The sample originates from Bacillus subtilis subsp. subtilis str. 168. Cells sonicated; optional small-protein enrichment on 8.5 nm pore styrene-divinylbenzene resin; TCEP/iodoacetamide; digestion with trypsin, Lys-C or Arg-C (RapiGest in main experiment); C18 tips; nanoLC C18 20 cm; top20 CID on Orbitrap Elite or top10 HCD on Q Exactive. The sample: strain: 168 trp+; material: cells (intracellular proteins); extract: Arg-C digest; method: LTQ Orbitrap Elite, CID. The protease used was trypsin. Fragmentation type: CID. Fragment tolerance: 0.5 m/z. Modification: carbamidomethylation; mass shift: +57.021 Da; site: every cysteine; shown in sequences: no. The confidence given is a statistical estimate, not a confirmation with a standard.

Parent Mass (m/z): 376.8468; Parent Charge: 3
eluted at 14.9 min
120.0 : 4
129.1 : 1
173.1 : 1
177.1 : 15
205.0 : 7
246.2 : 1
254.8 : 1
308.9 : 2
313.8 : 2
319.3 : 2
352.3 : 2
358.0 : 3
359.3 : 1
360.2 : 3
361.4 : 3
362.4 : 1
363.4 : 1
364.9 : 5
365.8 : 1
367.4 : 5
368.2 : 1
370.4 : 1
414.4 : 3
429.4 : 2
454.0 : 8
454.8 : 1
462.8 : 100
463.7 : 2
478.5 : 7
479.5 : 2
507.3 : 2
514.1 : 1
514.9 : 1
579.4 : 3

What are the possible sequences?
GFCKEFNAR (confidence 98%)

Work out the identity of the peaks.
120.0	Imm-F
177.1	a2
205.0	b2
358.0	y8³⁺
360.2	y3
462.8	y7²⁺

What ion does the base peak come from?
m/z 462.8 is y7²⁺: the last 7 residues (CKEFNAR), charge 2+.

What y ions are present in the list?
y3, y7 and y8.

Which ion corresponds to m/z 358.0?
That's y8³⁺ at m/z 358.0, in other words the last 8 residues (FCKEFNAR), charge 3+.

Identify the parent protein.
Large ribosomal subunit protein uL11 (rplK, Q06796), residues 37 to 45.